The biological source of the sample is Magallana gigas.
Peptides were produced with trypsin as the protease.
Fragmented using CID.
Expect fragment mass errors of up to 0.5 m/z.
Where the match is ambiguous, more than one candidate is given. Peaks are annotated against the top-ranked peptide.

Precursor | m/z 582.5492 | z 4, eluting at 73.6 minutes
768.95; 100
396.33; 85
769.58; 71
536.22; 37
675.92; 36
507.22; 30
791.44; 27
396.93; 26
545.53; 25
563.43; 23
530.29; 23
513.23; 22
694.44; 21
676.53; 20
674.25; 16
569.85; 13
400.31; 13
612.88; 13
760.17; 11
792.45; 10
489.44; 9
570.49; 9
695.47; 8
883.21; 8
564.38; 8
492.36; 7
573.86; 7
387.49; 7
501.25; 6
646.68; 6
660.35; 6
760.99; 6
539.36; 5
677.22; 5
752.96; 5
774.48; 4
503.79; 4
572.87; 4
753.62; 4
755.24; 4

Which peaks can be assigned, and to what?
y7^2+ (396.33), y8^2+ (489.44), y4 (492.36), b12^3+ (513.23), b13^3+ or y5-H2O (545.53), y5 (563.43), y5 isotope (564.38), b9^2+ (569.85), b15^3+ (612.88), b11^2+ (675.92), y6 or y12^2+ (694.44), b12-H2O^2+ (760.17), b12^2+ (768.95), y7-NH3 (774.48), y7 (791.44), y7 isotope (792.45), b14^2+ (883.21)

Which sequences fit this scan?
1) WIHKLDFPTPDWPMATFPK, probability 0.99